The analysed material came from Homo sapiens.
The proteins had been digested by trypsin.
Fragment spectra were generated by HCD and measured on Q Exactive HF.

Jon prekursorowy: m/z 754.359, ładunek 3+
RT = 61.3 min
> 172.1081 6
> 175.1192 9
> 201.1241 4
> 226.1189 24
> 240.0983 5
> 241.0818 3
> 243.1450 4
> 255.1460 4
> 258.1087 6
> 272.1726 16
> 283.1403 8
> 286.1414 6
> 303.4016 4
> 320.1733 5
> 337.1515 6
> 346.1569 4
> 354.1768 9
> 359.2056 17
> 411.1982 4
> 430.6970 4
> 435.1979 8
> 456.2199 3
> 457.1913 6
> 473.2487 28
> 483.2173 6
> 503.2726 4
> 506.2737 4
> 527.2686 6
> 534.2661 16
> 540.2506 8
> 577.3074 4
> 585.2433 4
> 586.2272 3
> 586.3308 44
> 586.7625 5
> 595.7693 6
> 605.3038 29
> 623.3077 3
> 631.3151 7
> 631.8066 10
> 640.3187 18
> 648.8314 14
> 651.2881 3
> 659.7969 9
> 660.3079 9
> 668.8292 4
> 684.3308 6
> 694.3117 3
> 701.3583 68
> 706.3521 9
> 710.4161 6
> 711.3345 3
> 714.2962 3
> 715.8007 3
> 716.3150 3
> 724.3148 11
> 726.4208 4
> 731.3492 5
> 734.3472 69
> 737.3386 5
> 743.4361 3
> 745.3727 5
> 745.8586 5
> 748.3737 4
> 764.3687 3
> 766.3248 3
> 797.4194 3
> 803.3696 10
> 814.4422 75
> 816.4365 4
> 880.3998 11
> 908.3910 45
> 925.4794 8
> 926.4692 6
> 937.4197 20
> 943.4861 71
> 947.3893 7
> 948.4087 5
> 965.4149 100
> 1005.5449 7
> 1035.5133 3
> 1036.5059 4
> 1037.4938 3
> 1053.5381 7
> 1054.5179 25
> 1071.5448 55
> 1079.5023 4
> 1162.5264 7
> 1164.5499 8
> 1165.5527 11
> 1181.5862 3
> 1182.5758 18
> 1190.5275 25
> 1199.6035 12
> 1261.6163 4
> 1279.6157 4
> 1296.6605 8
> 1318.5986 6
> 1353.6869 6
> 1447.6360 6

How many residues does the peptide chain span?
A total of 19 residues.

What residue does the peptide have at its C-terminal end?
Arginine [R].

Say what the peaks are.
175.1192 [y1] | 226.1189 [int(PQ)] | 240.0983 [int(QE-H2O)] | 255.1460 [y2-NH3] | 258.1087 [int(QE)] | 272.1726 [y2] | 283.1403 [int(GPQ)] | 286.1414 [int(DVA)] | 320.1733 [b2] | 354.1768 [int(PQQ)] | 359.2056 [y3] | 411.1982 [int(GPQQ)] | 435.1979 [b3] | 456.2199 [y4-NH3] | 473.2487 [y4] | 483.2173 [b8²⁺] | 506.2737 [a4] | 527.2686 [y9-H2O²⁺] | 534.2661 [b4] | 577.3074 [a5] | 586.3308 [y5] | 586.7625 [b10-H2O²⁺] | 595.7693 [b10²⁺] | 605.3038 [b5] | 640.3187 [y11-NH3²⁺] | 648.8314 [y11²⁺] | 651.2881 [b11-NH3²⁺] | 659.7969 [b11²⁺] | 668.8292 [y12-NH3²⁺] | 684.3308 [y6-NH3] | 701.3583 [y6] | 706.3521 [a6] | 711.3345 [int(PQQELD)] | 715.8007 [b12-NH3²⁺] | 724.3148 [b12²⁺] | 734.3472 [b6] | 764.3687 [y13²⁺] | 797.4194 [y7-NH3] | 814.4422 [y7] | 880.3998 [a7] | 908.3910 [b7] | 925.4794 [y8-H2O] | 926.4692 [y8-NH3] | 937.4197 [a8] | 943.4861 [y8] | 965.4149 [b8] | 1053.5381 [y9-H2O] | 1054.5179 [y9-NH3] | 1071.5448 [y9] | 1162.5264 [a10] | 1181.5862 [y10-H2O] | 1182.5758 [y10-NH3] | 1190.5275 [b10] | 1199.6035 [y10] | 1279.6157 [y11-NH3] | 1296.6605 [y11] | 1318.5986 [b11] | 1353.6869 [y12] | 1447.6360 [b12]

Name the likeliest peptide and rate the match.
YRDVAEC(pam)GPQQELDLNSPR (fairly confident, 90%)